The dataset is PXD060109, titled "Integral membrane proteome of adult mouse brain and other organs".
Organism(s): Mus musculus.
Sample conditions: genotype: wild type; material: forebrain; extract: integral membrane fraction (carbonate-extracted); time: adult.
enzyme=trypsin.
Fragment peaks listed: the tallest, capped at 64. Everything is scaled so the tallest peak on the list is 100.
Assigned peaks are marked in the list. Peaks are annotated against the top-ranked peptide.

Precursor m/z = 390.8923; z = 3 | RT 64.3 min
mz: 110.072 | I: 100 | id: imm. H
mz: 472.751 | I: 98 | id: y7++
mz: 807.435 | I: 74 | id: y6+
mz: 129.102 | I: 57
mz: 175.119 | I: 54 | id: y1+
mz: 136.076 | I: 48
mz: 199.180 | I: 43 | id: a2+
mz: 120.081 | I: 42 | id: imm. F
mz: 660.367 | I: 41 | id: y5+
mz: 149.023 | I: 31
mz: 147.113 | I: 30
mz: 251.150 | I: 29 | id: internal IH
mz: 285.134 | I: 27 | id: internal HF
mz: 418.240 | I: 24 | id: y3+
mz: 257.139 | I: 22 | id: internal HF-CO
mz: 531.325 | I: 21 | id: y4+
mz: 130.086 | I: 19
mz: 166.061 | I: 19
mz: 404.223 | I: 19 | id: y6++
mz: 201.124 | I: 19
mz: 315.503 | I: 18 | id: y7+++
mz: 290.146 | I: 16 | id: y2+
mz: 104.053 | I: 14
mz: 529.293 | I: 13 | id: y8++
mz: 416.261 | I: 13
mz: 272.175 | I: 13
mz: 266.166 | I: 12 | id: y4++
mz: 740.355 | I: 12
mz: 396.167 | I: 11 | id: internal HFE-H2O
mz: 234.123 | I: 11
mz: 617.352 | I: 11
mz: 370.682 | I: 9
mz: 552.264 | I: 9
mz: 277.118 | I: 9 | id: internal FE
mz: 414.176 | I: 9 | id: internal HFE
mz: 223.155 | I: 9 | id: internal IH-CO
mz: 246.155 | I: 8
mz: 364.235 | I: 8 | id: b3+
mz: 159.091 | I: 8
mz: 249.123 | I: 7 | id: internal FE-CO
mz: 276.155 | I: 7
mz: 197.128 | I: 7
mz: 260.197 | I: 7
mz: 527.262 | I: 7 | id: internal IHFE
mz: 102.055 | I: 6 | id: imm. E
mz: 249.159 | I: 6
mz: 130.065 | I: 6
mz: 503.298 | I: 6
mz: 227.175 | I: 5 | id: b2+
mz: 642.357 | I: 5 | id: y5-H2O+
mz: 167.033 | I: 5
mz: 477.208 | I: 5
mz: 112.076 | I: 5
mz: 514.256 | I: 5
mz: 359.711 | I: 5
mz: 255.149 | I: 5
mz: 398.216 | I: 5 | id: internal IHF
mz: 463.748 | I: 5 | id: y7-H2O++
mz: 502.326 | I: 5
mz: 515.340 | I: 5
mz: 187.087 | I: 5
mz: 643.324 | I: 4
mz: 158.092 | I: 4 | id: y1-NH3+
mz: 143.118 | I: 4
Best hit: IIHFEIKDR 99%
Calculated mass: 1169.6557 Da; Precursor error: -0.5 ppm; Share of listed intensity explained: 64%; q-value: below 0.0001; Residues the ladder does not order: none